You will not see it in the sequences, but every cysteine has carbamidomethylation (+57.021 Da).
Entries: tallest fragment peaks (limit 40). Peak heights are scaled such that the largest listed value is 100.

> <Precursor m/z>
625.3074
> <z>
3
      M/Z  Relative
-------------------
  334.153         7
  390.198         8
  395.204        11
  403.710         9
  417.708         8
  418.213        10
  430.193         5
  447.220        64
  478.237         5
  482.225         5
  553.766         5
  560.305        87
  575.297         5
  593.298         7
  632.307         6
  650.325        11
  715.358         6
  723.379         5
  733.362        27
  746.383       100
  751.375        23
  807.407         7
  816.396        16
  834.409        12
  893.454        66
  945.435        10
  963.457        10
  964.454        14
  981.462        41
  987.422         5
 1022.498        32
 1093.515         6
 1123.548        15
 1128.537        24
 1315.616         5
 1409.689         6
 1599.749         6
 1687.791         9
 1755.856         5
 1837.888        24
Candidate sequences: {"GHLSPTGTTEFWLGNEK": "secure, 99%"}
Modified residues: none; Formula: C84H124N22O27; Calculated mass: 1872.9006 Da; Error: -0.1 ppm; Intensity explained: 80%; Bond coverage: 10 of 16; Source protein: Fibrinogen gamma chain (FGG, P02679); Peptide ends: one end was not made by the enzyme; Order not fixed by the main ion series: G1-S4, P5-T6, N15-K17
Fragment assignments: int(FW) = 334.153; y3 = 390.198; b4 = 395.204; b9-H2O++ = 417.708; y4-NH3 = 430.193; y4 = 447.220; b10-H2O++ = 482.225; y9-NH3++ = 553.766; y5 = 560.305; b6-H2O = 575.297; b6 = 593.298; b7 = 650.325; a8 = 723.379; b8-H2O = 733.362; y6 = 746.383; b8 = 751.375; b9-H2O = 834.409; y7 = 893.454; b10-H2O = 963.457; b10 = 981.462; y8 = 1022.498; y9 = 1123.548; b11 = 1128.537; b13-H2O = 1409.689

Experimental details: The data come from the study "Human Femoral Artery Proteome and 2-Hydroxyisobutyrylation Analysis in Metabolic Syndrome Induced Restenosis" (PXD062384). The sample was obtained from Homo sapiens. Proteolysis: trypsin. The instrument was timsTOF Pro. Multiply charged fragments may be listed at their singly charged m/z, since the data were charge-deconvoluted.